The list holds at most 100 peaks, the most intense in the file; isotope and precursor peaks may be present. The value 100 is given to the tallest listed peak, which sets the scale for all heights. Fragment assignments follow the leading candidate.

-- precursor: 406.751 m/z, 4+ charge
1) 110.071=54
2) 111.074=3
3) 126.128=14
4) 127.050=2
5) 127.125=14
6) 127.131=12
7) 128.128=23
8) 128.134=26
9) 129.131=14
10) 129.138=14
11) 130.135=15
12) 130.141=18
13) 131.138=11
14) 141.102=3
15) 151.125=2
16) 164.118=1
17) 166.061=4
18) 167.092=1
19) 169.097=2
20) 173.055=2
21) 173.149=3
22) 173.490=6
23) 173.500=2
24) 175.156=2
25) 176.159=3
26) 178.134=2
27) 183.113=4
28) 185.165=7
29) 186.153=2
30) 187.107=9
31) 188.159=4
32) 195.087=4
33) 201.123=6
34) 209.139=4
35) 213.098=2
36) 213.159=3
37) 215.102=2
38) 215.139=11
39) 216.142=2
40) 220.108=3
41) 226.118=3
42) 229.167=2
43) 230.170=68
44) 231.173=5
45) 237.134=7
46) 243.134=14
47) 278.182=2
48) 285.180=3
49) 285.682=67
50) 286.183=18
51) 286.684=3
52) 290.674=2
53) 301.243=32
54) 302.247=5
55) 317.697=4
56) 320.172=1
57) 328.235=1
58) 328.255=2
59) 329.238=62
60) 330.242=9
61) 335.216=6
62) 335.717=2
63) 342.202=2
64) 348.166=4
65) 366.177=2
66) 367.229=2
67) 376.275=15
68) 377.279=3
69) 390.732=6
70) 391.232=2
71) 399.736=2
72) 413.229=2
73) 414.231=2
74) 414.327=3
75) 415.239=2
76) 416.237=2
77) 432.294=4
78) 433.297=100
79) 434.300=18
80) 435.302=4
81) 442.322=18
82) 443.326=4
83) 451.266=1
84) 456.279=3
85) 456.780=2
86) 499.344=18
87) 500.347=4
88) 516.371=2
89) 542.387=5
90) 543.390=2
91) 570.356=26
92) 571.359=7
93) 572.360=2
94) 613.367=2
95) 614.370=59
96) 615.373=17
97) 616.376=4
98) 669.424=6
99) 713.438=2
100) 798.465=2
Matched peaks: 376.275 [y1] | 433.297 [y2] | 570.356 [y3] | 285.682 [y3 2+] | 669.424 [y4] | 335.216 [y4 2+] | 798.465 [y5] | 399.736 [y5 2+] | 456.279 [y6 2+] | 329.238 [b1] | 442.322 [b2] | 499.344 [b3] | 614.370 [b4] | 713.438 [b5] | 390.732 [y5-H2O 2+] | 301.243 [a1] | 414.327 [a2] | 167.092 [HG-CO internal] | 173.055 [GD internal] | 185.165 [VI-CO internal] | 187.107 [DV-CO internal] | 195.087 [HG internal] | 209.139 [VH-CO internal] | 213.159 [VI internal] | 215.102 [DV internal] | 215.139 [IE-CO internal] | 237.134 [VH internal] | 243.134 [IE internal] | 342.202 [VIE internal] | 348.166 [EVH-H2O internal] | 366.177 [EVH internal] | 110.071 [imm. H] | 230.170 [tag ion] | 126.128 [reporter] | 127.125 [reporter] | 127.131 [reporter] | 128.128 [reporter] | 128.134 [reporter] | 129.131 [reporter] | 129.138 [reporter] | 130.135 [reporter] | 130.141 [reporter] | 131.138 [reporter] | 111.074 [imm. H isotope] | 216.142 [IE-CO internal isotope] | 231.173 [tag ion isotope] | 286.183 [y3 2+ isotope] | 286.684 [y3 2+ 2nd isotope] | 302.247 [a1 isotope] | 330.242 [b1 isotope] | 335.717 [y4 2+ isotope] | 377.279 [y1 isotope] | 391.232 [y5-H2O 2+ isotope] | 434.300 [y2 isotope] | 435.302 [y2 2nd isotope] | 443.326 [b2 isotope] | 456.780 [y6 2+ isotope] | 500.347 [b3 isotope] | 571.359 [y3 isotope] | 572.360 [y3 2nd isotope] | 615.373 [b4 isotope] | 616.376 [b4 2nd isotope]
Candidates:
1. [+229.1629]-VLGDVIEVHGK[+229.1629], probability 99%
Modified residues: a TMT 6/10/11-plex tag on the N-terminus and a TMT 6/10/11-plex tag on K11
Formula: C68[13C]8H128N16[15N]2O20
Calculated mass: 1622.9761 Da
Matched intensity: 90%
Cleavages seen: 10 of 10
Neutral mass: 1622.975 Da

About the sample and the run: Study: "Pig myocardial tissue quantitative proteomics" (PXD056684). Organism of origin: Sus scrofa domesticus. Protein cleavage by trypsin. Fragmentation was carried out by HCD, with Orbitrap Fusion as the instrument.